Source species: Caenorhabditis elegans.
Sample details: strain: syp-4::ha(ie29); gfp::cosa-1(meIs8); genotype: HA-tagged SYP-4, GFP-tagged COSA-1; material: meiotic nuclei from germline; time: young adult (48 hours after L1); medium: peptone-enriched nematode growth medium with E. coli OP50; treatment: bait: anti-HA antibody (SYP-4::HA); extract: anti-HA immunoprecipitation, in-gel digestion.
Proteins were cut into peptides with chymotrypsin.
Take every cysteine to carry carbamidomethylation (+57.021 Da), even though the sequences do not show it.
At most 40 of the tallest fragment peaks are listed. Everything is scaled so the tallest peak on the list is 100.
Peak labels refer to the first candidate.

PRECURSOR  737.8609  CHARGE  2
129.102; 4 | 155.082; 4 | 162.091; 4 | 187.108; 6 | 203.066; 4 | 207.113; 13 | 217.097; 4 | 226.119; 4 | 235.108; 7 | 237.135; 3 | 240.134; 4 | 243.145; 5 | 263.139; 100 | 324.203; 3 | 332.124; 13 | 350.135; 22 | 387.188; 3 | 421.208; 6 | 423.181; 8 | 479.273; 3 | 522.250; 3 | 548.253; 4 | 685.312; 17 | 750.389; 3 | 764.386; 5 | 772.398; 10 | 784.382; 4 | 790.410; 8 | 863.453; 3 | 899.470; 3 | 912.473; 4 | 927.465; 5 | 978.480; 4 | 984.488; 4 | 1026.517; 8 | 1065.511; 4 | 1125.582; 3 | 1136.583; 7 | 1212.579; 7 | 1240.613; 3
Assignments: y2 +PF = 263.14, y5 +GPM = 548.25, y6 +H = 685.31, y7 +V = 784.38, y8 +K = 912.47, y9 +N = 1026.52, y10 +V = 1125.58, y11 +D = 1240.61, b2 +FS = 235.11, b3 +D = 350.14, b7 = 790.41, b8 +H = 927.47, b9 +G = 984.49, b11 +PM = 1212.58, b2-H2O = 217.10, b3-H2O = 332.12, b7-H2O = 772.40, a2 = 207.11, a8 = 899.47, int. GP = 155.08, int. SD = 203.07, int. VH = 237.14, int. NK = 243.15, int. HGPM = 423.18, int. NKVH = 479.27
Match: FSDVNKVHGPMPF - secure
Mods: none; Share of listed intensity explained: 81%; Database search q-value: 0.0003; From protein: Peptidase M24 domain-containing protein (CELE_W08E12.7, Q9N5B3); Protein positions: 277-289